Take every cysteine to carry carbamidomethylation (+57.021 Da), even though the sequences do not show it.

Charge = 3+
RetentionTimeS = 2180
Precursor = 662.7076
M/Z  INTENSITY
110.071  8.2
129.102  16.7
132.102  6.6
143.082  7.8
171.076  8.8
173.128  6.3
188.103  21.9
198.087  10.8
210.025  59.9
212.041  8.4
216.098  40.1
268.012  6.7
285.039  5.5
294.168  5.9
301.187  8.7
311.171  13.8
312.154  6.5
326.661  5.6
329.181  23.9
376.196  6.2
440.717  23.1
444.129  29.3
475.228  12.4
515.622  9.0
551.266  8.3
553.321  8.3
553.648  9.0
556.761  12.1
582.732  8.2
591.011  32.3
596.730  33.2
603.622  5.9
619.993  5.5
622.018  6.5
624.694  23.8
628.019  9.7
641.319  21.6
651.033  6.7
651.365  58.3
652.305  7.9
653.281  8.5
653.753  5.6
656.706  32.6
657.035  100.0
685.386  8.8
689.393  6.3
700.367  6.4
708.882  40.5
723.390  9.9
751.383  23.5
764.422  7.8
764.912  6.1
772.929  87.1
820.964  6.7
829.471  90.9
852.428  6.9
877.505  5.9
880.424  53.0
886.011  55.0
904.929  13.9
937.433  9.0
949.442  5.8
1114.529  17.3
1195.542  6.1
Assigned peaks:
689.393  y6
651.365  y11^2
708.882  y12^2
772.929  y13^2
829.471  y14^2
886.011  y15^2
591.011  y15^3
624.694  y16^3
216.098  b2
329.181  b3
685.386  b6
700.367  y12-NH3^2
764.422  y13-NH3^2
820.964  y14-NH3^2
877.505  y15-NH3^2
198.087  b2-H2O
311.171  b3-H2O
312.154  b3-NH3
188.103  a2
301.187  a3
656.706  p-H2O^3
657.035  p-NH3^3
Peptide call: NTLIKDKVNRDSVRSIQ
Estimated confidence: 90%
Alternative assignments: nothing close
Modified residues: none; Elemental formula: C83H148N28O28; Calculated monoisotopic mass: 1985.1018 Da; Precursor error: -0.4 ppm; Cleavages seen: 7 of 16; Protein: Carnitine O-acetyltransferase (CRAT, P43155); Measured neutral mass: 1985.101 Da

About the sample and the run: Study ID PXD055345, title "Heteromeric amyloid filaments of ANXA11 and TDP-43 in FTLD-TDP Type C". Sample from Homo sapiens. The digestion used chymotrypsin. The mass spectrometer used was Q Exactive Plus, with HCD as the fragmentation method.